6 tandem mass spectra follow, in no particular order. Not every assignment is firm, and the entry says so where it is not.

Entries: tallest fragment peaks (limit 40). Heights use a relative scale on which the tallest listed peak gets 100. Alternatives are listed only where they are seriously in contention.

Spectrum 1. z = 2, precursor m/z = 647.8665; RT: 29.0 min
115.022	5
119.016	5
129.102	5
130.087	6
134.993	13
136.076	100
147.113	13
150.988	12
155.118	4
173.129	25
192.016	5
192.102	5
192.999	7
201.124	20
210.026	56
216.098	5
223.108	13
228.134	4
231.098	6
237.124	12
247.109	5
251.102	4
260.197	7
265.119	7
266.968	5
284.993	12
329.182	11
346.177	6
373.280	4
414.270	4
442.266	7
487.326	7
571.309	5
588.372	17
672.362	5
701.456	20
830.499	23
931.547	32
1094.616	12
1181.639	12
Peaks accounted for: y1 at 147.113, y2 at 260.197, y3 at 373.280, y4 at 487.326, y5 at 588.372, y6 at 701.456, y7 at 830.499, y8 at 931.547, y9 at 1094.616, y10 at 1181.639, b2 at 201.124, y1-18 at 129.102, y1-17 at 130.087, b3-18 at 346.177, a2 at 173.129, internal TN at 216.098, internal SY-28 at 223.108, internal NL at 228.134, internal TE at 231.098, internal YT-28 at 237.124, internal YT-18 at 247.109, internal SY at 251.102, internal YT at 265.119, internal LTN at 329.182, internal LTNL at 442.266, immonium Y at 136.076
Peptide call: LSYTELTNLIK
ID confidence: very strong
Next best: none

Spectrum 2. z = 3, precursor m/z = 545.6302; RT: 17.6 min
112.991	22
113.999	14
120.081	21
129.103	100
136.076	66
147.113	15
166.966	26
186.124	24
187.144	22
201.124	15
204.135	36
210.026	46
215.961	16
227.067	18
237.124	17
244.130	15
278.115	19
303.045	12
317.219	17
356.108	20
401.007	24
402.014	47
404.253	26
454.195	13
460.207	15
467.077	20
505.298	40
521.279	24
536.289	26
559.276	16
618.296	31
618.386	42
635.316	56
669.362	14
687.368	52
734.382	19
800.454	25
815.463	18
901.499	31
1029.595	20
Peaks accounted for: y1 at 147.113, y2 at 244.130, y4 at 460.207, y5 at 559.276, y6 at 687.368, y7 at 800.454, y8 at 901.499, b5 at 521.279, b6 at 635.316, b7 at 734.382, y1-18 at 129.103, y6-18 at 669.362, b6-17 at 618.296, immonium Y at 136.076
Peptide call: KAGTYNVTLKVTDD[Dehydrated]K
ID confidence: moderate
Next best: KAGTYNVTLKVTD[Dehydrated]DK [very weak]; KAGTYNVTLKVT[Dehydrated]DDK [very weak]
The doubt is over which residue is modified.

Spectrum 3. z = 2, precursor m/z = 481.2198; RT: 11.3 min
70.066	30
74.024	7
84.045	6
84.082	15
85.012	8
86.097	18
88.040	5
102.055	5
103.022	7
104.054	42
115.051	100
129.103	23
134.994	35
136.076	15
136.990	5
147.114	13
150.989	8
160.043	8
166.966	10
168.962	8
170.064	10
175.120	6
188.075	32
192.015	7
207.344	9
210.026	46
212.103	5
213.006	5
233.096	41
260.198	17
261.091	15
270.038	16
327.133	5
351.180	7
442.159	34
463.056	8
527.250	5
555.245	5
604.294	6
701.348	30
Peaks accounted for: y1 at 147.114, y2 at 260.198, y5 at 604.294, y6 at 701.348, y6(2+) at 351.180, b2 at 261.091, y1-18 at 129.103, a2 at 233.096, internal PND at 327.133, internal PNDD at 442.159, internal PNDDI at 555.245, immonium P at 70.066, immonium E-18 at 84.045, immonium K-17 at 84.082, immonium L/I at 86.097, immonium D at 88.040, immonium E at 102.055, immonium M at 104.054
Peptide call: MEPNDDIK
ID confidence: strong
Next best: none

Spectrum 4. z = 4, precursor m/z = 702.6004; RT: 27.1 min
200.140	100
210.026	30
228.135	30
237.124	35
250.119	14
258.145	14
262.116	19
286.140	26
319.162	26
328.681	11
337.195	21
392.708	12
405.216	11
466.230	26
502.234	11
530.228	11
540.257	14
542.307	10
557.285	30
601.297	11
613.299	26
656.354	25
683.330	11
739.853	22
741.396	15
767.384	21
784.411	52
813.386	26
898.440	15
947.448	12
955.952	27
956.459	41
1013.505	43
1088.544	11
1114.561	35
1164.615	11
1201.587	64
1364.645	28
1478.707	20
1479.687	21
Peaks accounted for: y3 at 319.162, y4 at 466.230, y5 at 613.299, y6 at 741.396, y9 at 1013.505, y10 at 1114.561, y11 at 1201.587, y11(2+) at 601.297, y12 at 1364.645, y13 at 1478.707, y13(2+) at 739.853, y14(2+) at 813.386, y16(2+) at 898.440, y17(2+) at 955.952, b2 at 228.135, b4 at 542.307, b5 at 656.354, b5(2+) at 328.681, b6 at 784.411, b6(2+) at 392.708, b6-17 at 767.384, b10-18 at 1164.615, a2 at 200.140, internal IN[Deamidated]G at 286.140, internal KWNQ at 557.285, y17(2+)+i at 956.459
Peptide call: NIKWNQIN[Deamidated]GLFNYSTGSQKFFGDK
ID confidence: strong
Next best: none

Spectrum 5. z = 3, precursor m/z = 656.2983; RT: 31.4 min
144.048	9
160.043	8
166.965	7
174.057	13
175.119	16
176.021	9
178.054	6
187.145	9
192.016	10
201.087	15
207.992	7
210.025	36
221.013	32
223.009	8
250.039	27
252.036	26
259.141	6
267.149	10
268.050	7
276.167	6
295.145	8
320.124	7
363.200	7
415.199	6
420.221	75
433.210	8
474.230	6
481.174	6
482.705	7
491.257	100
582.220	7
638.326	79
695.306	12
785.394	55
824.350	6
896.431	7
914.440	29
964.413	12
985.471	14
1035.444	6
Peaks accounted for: y1 at 175.119, y2 at 276.167, y3 at 363.200, y4 at 420.221, y5 at 491.257, y6 at 638.326, y7 at 785.394, y8 at 914.440, y9 at 985.471, b3 at 433.210, b5 at 695.306, b6 at 824.350, y2-17 at 259.141, y5-17 at 474.230, y8-18 at 896.431, b3-18 at 415.199, b8-18 at 964.413, b9-18 at 1035.444, a2 at 187.145, internal AE at 201.087, internal FF-28 at 267.149, internal FF at 295.145, internal TW[Dioxidation] at 320.124, internal W[Dioxidation]FD at 481.174, internal TW[Dioxidation]FD at 582.220
Peptide call: LTW[Dioxidation]FDEGTAEFFAGSTR
ID confidence: strong
Next best: none

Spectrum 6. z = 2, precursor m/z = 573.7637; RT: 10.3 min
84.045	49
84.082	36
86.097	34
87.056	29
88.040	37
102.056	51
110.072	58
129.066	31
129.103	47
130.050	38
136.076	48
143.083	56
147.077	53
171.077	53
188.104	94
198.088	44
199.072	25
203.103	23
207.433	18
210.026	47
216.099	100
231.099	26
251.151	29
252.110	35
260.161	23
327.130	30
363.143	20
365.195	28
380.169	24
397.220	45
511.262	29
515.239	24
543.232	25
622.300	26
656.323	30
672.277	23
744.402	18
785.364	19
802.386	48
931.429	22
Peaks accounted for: y1 at 147.077, y2 at 260.161, y3 at 397.220, y4 at 511.262, y6 at 802.386, y7 at 931.429, b2 at 216.099, y1-18 at 129.066, y1-17 at 130.050, y5-17 at 622.300, y6-17 at 785.364, b2-18 at 198.088, b2-17 at 199.072, b3-18 at 327.130, a1 at 87.056, a2 at 188.104, internal TE-28 at 203.103, internal TE at 231.099, internal HI at 251.151, internal NH at 252.110, internal NHI at 365.195, internal QNH at 380.169, internal YQNH at 543.232, immonium E-18 at 84.045, immonium L/I at 86.097, immonium E at 102.056, immonium H at 110.072, immonium Y at 136.076
Peptide call: NTEYQNHIQ
ID confidence: very strong
Next best: none

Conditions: Digestion was done with trypsin. Tandem mass spectra were obtained on Q Exactive HF by means of HCD fragmentation.